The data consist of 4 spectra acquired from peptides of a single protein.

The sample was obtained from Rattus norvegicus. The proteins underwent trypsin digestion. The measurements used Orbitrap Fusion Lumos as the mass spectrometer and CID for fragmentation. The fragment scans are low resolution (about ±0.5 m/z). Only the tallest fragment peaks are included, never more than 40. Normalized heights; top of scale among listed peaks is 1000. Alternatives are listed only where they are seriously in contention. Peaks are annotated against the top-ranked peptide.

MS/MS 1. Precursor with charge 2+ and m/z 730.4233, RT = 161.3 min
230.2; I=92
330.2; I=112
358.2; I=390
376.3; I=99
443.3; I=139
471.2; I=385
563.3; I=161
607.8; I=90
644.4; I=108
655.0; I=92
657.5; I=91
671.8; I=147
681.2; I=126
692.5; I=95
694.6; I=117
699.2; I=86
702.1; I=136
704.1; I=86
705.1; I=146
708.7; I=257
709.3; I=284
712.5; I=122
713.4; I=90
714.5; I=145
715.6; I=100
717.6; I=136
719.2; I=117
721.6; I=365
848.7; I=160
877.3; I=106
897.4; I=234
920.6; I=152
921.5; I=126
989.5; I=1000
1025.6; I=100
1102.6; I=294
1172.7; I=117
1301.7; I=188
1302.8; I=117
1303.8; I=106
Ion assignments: y4 = 563.3 | y8 = 989.5 | y9 +I = 1102.6 | b1 +[+229.1629]-Q = 358.2 | b2 +I = 471.2 | b6 = 897.4 | b7 +Q = 1025.6 | b8 +F = 1172.7 | a1 = 330.2 | a2 = 443.3 | precursor-H2O²⁺ = 721.6
Best match: [+229.1629]-QIPLSEQFLR (0.99)

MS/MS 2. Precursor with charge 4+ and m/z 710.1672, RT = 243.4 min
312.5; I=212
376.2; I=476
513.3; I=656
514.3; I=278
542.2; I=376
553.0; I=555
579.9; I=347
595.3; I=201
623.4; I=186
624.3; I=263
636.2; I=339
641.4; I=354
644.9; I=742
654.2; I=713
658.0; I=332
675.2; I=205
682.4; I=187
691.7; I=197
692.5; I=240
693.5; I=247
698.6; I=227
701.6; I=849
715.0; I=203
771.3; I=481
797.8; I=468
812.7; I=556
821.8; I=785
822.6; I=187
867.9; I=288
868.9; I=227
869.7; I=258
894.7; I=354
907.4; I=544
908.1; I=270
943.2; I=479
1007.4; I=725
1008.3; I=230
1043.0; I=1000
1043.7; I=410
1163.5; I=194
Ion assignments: y1 +K[+229.1629] = 376.2 | y2 +H = 513.3 | y3 +Q = 641.4 | y7²⁺ = 542.2 | y13²⁺ = 867.9 | b7²⁺ = 553.0 | b9²⁺ +PL = 658.0 | b11²⁺ +IL = 771.3 | b15²⁺ = 1007.4 | b16²⁺ +A = 1043.0 | b18²⁺ +IQ = 1163.5 | y3-H2O = 623.4 | y3-NH3 = 624.3 | b12²⁺ or b19³⁺ = 821.8 | y2 13C = 514.3
Best match: [+229.1629]-VVYRDLEPLILTIEEAIQHK[+229.1629] (0.99)

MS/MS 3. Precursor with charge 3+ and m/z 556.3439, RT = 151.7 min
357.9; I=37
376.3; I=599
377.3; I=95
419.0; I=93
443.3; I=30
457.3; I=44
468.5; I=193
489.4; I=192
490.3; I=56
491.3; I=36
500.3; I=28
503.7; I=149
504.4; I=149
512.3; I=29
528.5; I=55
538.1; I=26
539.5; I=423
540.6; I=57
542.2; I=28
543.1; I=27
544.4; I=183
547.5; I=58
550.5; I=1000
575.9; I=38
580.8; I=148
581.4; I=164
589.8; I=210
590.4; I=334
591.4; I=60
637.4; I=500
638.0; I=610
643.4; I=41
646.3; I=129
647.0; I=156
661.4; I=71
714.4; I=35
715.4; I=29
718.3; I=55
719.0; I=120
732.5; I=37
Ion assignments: y1 +K[+229.1629] = 376.3 | y2 +L = 489.4 | y3 +T = 590.4 | y4 +A = 661.4 | y5 +A = 732.5 | b5²⁺ = 419.0 | b6²⁺ +V = 468.5 | b7²⁺ +A = 503.7 | b8²⁺ +A = 539.5 | b9²⁺ +T = 589.8 | b10²⁺ +L = 646.3 | b10-H2O²⁺ = 637.4 | precursor-H2O³⁺ = 550.5 | y1 13C = 377.3 | y2 13C = 490.3
Best match: [+229.1629]-HIQDIVAATLK[+229.1629] (0.98)

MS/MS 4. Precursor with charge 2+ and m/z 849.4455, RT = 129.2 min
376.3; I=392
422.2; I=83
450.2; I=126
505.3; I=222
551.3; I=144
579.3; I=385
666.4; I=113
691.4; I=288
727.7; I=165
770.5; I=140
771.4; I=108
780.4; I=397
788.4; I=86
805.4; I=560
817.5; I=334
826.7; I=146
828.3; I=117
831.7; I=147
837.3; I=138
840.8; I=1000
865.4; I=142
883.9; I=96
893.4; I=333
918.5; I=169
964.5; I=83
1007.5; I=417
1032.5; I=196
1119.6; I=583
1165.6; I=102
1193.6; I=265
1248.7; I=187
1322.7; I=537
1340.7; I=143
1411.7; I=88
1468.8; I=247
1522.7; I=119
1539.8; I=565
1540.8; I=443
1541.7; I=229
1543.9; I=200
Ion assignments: y1 +K[+229.1629] = 376.3 | y2 +E = 505.3 | y3 +W = 691.4 | y4 +N = 805.4 | y5 +I = 918.5 | y6 +N = 1032.5 | y7 +S = 1119.6 | y8 +E = 1248.7 | y9 +Y = 1411.7 | b2 +[+229.1629]-GY = 450.2 | b3 +E = 579.3 | b4 +S = 666.4 | b5 +N = 780.4 | b6 +I = 893.4 | b7 +N = 1007.5 | b8 +W = 1193.6 | b9 +E = 1322.7 | y4-NH3 = 788.4 | a2 = 422.2 | a3 = 551.3 | a6 = 865.4 | a8 = 1165.6 | precursor-H2O²⁺ = 840.8
Best match: [+229.1629]-GYESNINWEK[+229.1629] (0.99)

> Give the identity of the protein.
Aldehyde oxidase 1 (Aox1, Q9Z0U5).

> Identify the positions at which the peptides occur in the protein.
QIPLSEQFLR (388-397), VVYRDLEPLILTIEEAIQHK (690-709), HIQDIVAATLK (775-785), GYESNINWEK (1139-1148).

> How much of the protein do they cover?
A total of 51 of 1333 residues (4%).